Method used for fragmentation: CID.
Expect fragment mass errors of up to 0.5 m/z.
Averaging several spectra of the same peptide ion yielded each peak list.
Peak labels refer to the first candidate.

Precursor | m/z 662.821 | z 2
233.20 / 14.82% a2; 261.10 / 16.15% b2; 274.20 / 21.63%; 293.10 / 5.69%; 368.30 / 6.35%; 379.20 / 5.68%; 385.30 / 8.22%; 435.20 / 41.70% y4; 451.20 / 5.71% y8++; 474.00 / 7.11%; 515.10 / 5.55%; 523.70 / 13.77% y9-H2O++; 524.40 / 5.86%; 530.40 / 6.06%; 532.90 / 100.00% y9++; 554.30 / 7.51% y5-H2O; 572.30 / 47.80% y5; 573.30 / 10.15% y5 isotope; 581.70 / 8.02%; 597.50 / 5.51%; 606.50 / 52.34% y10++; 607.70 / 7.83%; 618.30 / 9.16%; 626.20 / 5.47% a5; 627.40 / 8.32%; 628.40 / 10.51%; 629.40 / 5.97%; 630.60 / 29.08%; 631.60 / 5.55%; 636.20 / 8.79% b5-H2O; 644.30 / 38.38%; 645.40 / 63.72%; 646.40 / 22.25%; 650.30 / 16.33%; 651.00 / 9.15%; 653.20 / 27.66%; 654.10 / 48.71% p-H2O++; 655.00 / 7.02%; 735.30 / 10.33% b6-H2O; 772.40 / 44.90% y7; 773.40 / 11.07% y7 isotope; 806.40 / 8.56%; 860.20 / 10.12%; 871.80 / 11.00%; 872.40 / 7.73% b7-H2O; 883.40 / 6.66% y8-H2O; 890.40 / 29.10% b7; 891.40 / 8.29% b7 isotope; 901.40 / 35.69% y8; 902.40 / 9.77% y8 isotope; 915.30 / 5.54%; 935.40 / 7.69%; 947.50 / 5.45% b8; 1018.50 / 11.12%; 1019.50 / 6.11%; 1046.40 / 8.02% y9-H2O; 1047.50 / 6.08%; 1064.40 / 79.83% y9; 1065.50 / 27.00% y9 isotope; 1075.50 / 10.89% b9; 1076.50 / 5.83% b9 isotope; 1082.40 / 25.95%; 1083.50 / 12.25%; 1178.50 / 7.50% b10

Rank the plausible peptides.
IFYETVHGQCK
P(correct): 99%